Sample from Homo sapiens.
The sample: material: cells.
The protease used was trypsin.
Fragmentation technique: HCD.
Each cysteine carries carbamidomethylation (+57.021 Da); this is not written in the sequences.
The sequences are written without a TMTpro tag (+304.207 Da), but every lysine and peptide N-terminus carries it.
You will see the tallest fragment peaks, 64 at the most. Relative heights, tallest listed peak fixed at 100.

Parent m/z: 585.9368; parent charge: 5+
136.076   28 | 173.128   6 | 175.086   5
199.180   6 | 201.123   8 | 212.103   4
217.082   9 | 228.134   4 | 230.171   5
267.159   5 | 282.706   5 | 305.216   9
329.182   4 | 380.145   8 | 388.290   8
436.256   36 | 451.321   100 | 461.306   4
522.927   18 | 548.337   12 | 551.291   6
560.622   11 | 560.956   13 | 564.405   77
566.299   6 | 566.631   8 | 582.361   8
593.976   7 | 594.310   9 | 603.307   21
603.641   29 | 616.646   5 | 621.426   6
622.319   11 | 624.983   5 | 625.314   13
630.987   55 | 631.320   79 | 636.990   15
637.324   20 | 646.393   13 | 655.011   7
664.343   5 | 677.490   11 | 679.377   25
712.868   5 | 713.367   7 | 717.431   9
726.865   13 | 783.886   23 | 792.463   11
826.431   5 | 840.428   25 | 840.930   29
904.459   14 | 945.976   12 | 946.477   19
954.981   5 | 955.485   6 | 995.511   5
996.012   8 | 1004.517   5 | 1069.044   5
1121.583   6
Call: MPLATSTDHGHNLQTVQLLIK - confident
Modified residues: only the fixed ones | Bond coverage: 13 of 20 | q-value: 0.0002 | Observed mass: 2924.648 Da
Ion assignments:
173.13	internal TV-CO
201.12	internal TV
217.08	internal TD
228.13	internal NL
282.71	y(2)++
305.22	whole tag
329.18	internal QTV
436.26	b(1)+
451.32	y(1)+
522.93	b(12)+++
560.62	b(13)+++
560.96	b(13)+++ M+1
564.41	y(2)+
603.31	b(14)+++
603.64	b(14)+++ M+1
636.99	b(15)+++
637.32	b(15)+++ M+1
646.39	b(3)+
677.49	y(3)+
717.43	b(4)+
726.87	b(11)++
783.89	b(12)++
840.43	b(13)++
840.93	b(13)++ M+1
904.46	b(14)++
945.98	b(15)-H2O++
946.48	b(15)-NH3++
954.98	b(15)++
955.49	b(15)++ M+1
995.51	b(16)-H2O++
996.01	b(16)-NH3++
1004.52	b(16)++
1121.58	b(8)+